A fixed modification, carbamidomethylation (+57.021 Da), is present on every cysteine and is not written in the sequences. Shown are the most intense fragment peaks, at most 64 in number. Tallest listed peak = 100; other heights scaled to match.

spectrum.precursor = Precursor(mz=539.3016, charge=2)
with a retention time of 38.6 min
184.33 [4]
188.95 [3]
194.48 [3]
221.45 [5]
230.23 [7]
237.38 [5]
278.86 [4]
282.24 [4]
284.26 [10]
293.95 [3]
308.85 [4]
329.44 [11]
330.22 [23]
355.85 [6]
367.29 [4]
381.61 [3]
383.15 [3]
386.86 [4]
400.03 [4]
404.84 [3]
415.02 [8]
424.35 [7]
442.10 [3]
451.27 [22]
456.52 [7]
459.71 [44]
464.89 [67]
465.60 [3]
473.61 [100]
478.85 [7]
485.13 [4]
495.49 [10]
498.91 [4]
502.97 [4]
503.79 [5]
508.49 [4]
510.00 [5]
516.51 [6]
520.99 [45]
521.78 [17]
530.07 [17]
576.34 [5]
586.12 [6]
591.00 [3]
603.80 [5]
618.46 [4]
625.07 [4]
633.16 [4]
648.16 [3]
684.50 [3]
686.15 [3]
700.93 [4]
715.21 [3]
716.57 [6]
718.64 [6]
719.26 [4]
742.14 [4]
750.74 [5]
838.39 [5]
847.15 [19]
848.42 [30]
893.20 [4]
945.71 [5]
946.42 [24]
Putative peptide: TQDFLNKVL
P(correct): 95%
Modified residues: none; Elemental formula: C49H80N12O15; Share of listed intensity explained: 40%; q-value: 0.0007; Protein: Amino acid ABC transporter ATP-binding protein (PAAT family) (C8U37_12314, A0A2T5IBQ3); Position in protein: 236-244; Protein's organism: Trichococcus patagoniensis; Precursor neutral mass: 1076.589 Da; Order taken from the database: T1-Q2, D3-N6
Fragment ions: {"b(8)-H2O++": 464.89, "b(8)++ or y(4)": 473.61, "prec-H2O++": 530.07, "b(6)": 719.26, "b(7)": 847.15, "y(7)": 848.42, "b(8)": 946.42}

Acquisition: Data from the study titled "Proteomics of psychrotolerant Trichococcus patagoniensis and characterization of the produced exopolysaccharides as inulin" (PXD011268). Species: Trichococcus patagoniensis. Experimental condition: strain: DSM 18806T; material: cells; treatment: growth at 30 °C; extract: French press lysate, in-gel tryptic digest; fraction: gel slice d. Proteolysis was carried out with trypsin. The fragmentation method was CID, and the measurements were made on LTQ Orbitrap. MS2 resolution: low (0.5 m/z tolerance).